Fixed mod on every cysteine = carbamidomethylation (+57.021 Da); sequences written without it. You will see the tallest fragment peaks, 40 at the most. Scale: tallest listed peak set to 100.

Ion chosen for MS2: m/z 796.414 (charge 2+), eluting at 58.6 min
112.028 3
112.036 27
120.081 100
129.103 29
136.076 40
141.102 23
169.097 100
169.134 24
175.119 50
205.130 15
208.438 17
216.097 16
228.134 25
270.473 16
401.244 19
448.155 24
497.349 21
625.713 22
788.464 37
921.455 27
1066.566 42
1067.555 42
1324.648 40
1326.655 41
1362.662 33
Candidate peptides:
  APVEEFMGTIQTLR: 90%
Modifications: none | Monoisotopic mass: 1590.8076 Da | Matched intensity: 47% | Order not shown by the fragments: A1-P2, F6-M7, G8-L13
Ions assigned:
mz,ion
175.119,y(1)
788.464,y(7)
1066.566,y(9)
1324.648,y(11)
169.097,b(2)
141.102,a(2)
120.081,imm F

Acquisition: The sample: organism: Treponema pedis; material: cell pellet. Digestion protease: trypsin. MS instrument: Q Exactive.